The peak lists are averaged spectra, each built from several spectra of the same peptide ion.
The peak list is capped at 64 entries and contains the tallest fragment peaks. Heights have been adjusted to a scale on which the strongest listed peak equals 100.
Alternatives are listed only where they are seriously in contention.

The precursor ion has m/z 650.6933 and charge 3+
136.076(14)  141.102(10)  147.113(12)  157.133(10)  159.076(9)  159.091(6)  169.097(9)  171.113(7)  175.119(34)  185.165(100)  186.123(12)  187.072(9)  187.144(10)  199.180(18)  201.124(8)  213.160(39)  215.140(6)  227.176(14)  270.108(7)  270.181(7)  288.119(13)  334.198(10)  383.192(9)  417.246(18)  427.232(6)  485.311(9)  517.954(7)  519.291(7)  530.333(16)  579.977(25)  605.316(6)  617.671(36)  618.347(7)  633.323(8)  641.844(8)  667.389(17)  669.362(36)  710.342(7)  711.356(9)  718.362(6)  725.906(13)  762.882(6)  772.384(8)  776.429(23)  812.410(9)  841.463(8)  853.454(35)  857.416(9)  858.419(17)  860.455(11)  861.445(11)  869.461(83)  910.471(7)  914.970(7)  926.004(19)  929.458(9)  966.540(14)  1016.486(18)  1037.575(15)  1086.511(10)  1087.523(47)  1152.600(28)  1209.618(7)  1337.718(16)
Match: VLGETIKD(cam)ALGEHILER
Probability: 55%
Close rivals: VLGETIK(cam)DALGEHILER (45%)
The peaks do not settle the modification site.
Protein: Phosphoenolpyruvate carboxylase (ppc, P00864) | Position in protein: 18-34
Peak assignments (first sequence): internal GE-CO (159.076), internal LG (171.113), y1 (175.119), a2 (185.165), internal GE (187.072), internal TI-CO (187.144), internal IL-CO (199.180), b2 (213.160), internal TI (215.140), internal IL (227.176), internal GET-H2O (270.108), b3 (270.181), internal GET (288.119), y5++ (334.198), y3 (417.246), y7++ (427.232), y9++ (519.291), y4 (530.333), y15+++ (579.977), y10++ (605.316), y16+++ (617.671), y5 (667.389), y11++ (669.362), y12++ (725.906), y13++ (776.429), y7 (853.454), y15-H2O++ (860.455), y15++ (869.461), y16++ (926.004), y8 (966.540), y9 (1037.575), y10 (1209.618), y11 (1337.718)

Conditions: Sample source (organism): Escherichia coli. For these spectra the fragmentation method was HCD.